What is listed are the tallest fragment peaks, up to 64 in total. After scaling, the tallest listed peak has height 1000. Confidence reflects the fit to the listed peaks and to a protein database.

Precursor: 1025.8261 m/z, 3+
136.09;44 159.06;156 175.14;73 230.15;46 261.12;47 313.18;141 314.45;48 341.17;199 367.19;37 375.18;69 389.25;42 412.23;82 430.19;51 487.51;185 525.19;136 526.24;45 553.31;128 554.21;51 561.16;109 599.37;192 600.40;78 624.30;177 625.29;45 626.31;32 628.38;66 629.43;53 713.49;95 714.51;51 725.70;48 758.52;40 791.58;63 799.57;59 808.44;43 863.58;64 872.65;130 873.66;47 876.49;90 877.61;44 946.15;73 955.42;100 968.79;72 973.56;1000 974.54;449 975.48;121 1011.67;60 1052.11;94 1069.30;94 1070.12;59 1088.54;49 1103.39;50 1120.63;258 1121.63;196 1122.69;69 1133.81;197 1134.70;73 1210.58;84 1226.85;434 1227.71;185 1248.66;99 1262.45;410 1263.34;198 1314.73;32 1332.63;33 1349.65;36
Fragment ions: y_1 +R 175.14, y_3 +TI 389.25, y_5 +PL 599.37, y_6 +N 713.49, y_7 +Y 876.49, y_8 +P 973.56, y_8(2+) 487.51, y_9 +F 1120.63, y_9(2+) 561.16, y_10 +Q 1248.66, y_11 +T 1349.65, y_18(2+) 1011.67, y_19(2+) +D 1069.30, y_20(2+) +E 1133.81, y_21(2+) +W 1226.85, y_22(2+) +A 1262.45, b_4 367.19, b_5 +W 553.31, b_6 +A 624.30, b_10 1210.58, b_19(2+) 1052.11, y_11-NH3 1332.63, a_5 525.19, immonium Y 136.09, immonium W 159.06, b_5 M+1 554.21, y_5 M+1 600.40, b_6 M+1 625.29, y_6 M+1 714.51, y_7 M+1 877.61, y_8 M+1 974.54, y_9 M+1 1121.63
Suggested sequence: [-17.0265]-QTPGWAWEDRPSSTGSTQFPYNPLTIR
Confidence in the match: very strong, 99%
Not ruled out: -
PTMs: cyclisation to pyroglutamate on the N-terminus
Chemical formula: C139H199N37O43
Precursor mass error: +1.4 ppm
Explained intensity: 68%
Cleavages seen: 16 of 26
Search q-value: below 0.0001
Protein: Nuclear receptor corepressor 1 (Ncor1, Q60974)
Residues: 2378-2404
Species: Mus musculus
Order not shown by the fragments: Q1-G4, P11-S16, P23-L24, T25-I26

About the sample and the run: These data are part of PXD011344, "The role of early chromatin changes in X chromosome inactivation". Biological source: Mus musculus. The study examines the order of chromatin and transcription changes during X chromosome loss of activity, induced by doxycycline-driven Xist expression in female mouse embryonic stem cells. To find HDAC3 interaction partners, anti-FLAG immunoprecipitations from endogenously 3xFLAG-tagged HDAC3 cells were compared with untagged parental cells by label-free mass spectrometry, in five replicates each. Sample details: strain: TX1072 female embryonic stem cell line or derived clone; material: embryonic stem cell nuclear extract; extract: anti-FLAG immunoprecipitation, on-bead digest. Digested with trypsin. These are HCD spectra acquired on Orbitrap Fusion. MS2 resolution: low (0.5 m/z tolerance).